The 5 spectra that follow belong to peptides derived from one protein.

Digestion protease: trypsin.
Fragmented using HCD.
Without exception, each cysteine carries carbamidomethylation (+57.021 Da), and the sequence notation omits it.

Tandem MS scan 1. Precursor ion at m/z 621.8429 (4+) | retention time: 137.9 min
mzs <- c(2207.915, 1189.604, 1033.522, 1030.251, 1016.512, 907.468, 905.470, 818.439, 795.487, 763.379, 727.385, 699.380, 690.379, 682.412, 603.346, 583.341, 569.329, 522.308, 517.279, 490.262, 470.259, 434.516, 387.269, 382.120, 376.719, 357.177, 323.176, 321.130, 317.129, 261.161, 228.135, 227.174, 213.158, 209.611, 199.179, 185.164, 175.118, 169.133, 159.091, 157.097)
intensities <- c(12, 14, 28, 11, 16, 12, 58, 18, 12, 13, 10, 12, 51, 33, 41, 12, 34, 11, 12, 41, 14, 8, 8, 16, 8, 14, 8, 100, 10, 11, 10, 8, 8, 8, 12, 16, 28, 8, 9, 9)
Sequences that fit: {"VLDGAILLLCGVAGVQSQSITVDR": 0.99}
Ion assignments: 157.097: int(GV); 175.118: y1; 185.164: a2; 199.179: int(IL-CO); 213.158: b2; 227.174: int(IL); 228.135: int(VQ); 317.129: int(CGV); 357.177: int(LDGA); 490.262: y4; 569.329: b6; 603.346: y5; 682.412: b7; 690.379: y6; 795.487: b8; 818.439: y7; 905.470: y8; 1016.512: y9-NH3; 1033.522: y9; 1189.604: y11

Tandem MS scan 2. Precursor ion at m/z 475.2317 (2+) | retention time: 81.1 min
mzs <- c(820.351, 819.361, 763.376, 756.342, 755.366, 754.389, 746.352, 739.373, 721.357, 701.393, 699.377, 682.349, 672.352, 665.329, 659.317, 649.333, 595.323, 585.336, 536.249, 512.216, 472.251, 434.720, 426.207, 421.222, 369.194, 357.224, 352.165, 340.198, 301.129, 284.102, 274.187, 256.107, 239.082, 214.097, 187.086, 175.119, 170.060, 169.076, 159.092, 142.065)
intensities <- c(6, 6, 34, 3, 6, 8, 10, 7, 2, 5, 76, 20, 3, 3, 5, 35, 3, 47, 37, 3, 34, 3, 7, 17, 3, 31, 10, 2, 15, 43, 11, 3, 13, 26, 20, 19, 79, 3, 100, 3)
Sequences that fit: {"WNIDM(+15.99)VR": 0.99}
Ion assignments: 159.092: imm W; 175.119: y1; 274.187: y2; 284.102: b2-NH3; 301.129: b2; 357.224: y3-CH4SO; 421.222: y3; 472.251: y4-CH4SO; 512.216: b4-NH3; 536.249: y4; 585.336: y5-CH4SO; 649.333: y5; 699.377: y6-CH4SO; 746.352: y6-NH3; 763.376: y6

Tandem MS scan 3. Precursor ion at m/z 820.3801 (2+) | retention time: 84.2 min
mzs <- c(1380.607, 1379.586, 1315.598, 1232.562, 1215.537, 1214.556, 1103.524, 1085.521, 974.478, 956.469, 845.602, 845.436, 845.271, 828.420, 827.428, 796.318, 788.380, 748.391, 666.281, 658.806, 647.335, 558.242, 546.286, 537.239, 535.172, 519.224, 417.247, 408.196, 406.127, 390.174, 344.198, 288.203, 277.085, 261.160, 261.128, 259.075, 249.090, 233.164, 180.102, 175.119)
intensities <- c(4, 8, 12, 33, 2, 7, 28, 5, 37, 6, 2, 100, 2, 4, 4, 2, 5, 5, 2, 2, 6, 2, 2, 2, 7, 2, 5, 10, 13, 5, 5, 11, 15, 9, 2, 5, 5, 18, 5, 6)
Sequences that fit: {"FLM(+15.99)EEEPTTEEIR": 0.99}
Ion assignments: 175.119: y1; 233.164: a2; 249.090: int(M(+15.99)E-CO); 259.075: int(M(+15.99)E-H2O); 261.128: int(LM(+15.99)); 261.160: b2; 277.085: int(M(+15.99)E); 288.203: y2; 344.198: b3-CH4SO; 406.127: int(M(+15.99)EE); 408.196: b3; 417.247: y3; 519.224: b4-H2O; 535.172: int(M(+15.99)EEE); 537.239: b4; 546.286: y4; 558.242: int(PTTEE); 647.335: y5; 666.281: b5; 748.391: y6; 788.380: precursor-CH4SO++; 827.428: y7-H2O; 828.420: y7-NH3; 845.436: y7; 956.469: y8-H2O; 974.478: y8; 1085.521: y9-H2O; 1103.524: y9; 1214.556: y10-H2O; 1215.537: y10-NH3; 1232.562: y10; 1315.598: y11-CH4SO; 1379.586: y11

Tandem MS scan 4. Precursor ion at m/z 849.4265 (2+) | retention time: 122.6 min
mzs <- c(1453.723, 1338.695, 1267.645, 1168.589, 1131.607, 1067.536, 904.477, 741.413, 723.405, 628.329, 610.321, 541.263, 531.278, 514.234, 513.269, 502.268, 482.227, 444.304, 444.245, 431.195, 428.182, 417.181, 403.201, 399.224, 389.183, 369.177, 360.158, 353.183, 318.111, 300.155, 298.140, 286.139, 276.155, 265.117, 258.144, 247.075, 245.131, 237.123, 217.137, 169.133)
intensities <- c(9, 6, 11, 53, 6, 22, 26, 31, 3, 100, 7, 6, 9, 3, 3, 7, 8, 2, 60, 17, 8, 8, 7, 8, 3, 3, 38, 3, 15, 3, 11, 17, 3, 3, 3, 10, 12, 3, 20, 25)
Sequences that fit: {"LMDAVTYYLPSPAEK": 0.99}
Ion assignments: 217.137: a2; 237.123: int(TY-CO); 245.131: b2; 247.075: int(MD); 258.144: y2-H2O; 265.117: int(TY); 276.155: y2; 286.139: int(DAV); 298.140: int(PAE); 318.111: int(MDA); 353.183: int(PSPA); 360.158: b3; 403.201: a4; 417.181: int(MDAV); 428.182: int(TYY); 431.195: b4; 444.245: y4; 482.227: int(PSPAE); 513.269: y5-H2O; 531.278: y5; 541.263: int(TYYL); 610.321: y6-H2O; 628.329: y6; 723.405: y7-H2O; 741.413: y7; 904.477: y8; 1067.536: y9; 1168.589: y10; 1267.645: y11; 1338.695: y12; 1453.723: y13

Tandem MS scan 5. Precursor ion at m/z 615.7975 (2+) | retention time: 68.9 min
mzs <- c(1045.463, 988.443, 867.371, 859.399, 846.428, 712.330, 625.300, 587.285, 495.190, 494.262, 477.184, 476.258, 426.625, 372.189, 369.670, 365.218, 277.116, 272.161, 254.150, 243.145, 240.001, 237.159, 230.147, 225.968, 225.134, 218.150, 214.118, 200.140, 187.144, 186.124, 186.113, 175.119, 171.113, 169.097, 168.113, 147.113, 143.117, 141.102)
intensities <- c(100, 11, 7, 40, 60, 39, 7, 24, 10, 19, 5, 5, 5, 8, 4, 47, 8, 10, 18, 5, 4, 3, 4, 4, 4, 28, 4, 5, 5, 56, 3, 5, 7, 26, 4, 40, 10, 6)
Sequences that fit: {"GKGEFSMEFAK": 0.99}
Ion assignments: 147.113: y1; 168.113: b2-H2O; 169.097: b2-NH3; 186.124: b2; 200.140: y2-H2O; 218.150: y2; 225.134: b3-H2O; 243.145: b3; 277.116: int(EF); 365.218: y3; 372.189: b4; 494.262: y4; 495.190: int(EFSM); 587.285: y10++; 625.300: y5; 712.330: y6; 859.399: y7; 988.443: y8; 1045.463: y9

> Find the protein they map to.
Elongation factor G 2 (fusA2, Q6MP77, Bdellovibrio bacteriovorus).

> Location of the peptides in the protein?
WNIDMVR (5-11), VLDGAILLLCGVAGVQSQSITVDR (101-124), FLMEEEPTTEEIR (232-244), LMDAVTYYLPSPAEK (273-287), GKGEFSMEFAK (667-677).

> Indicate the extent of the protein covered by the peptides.
10%, that is 70 of 702 residues.